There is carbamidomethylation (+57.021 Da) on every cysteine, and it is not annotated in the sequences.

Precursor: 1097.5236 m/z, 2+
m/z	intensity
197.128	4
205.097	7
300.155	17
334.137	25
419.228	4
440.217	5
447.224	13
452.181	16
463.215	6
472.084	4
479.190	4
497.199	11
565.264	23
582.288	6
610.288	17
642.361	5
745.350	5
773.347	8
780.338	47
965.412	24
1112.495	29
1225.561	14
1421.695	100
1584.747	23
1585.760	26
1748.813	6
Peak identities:
y6 780.34
y9 965.41
y10 1112.50
y11 1225.56
y13 1421.70
y14 1584.75
b2 205.10
b3 334.14
b4 447.22
b5 610.29
b6 773.35
a4 419.23
a5 582.29
a6 745.35
internal PV 197.13
internal GEL 300.16
internal LYY 440.22
internal GELY 463.22
y14 iso1 1585.76
Possible peptides:
  FGELYYPVIFGGAPYDEEK, 99%
PTMs: none
Error: +0.9 ppm
Share of listed intensity explained: 84%
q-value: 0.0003
Residues whose order the peaks leave open: F1-G2, P7-V8, G11-A13, P14-K19

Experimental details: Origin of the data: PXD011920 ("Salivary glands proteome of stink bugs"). Recorded for this sample: material: salivary glands (mature females); extract: soluble protein, trypsin digest. Digestion of the proteins employed trypsin. Mass spectrometer: Q Exactive Plus.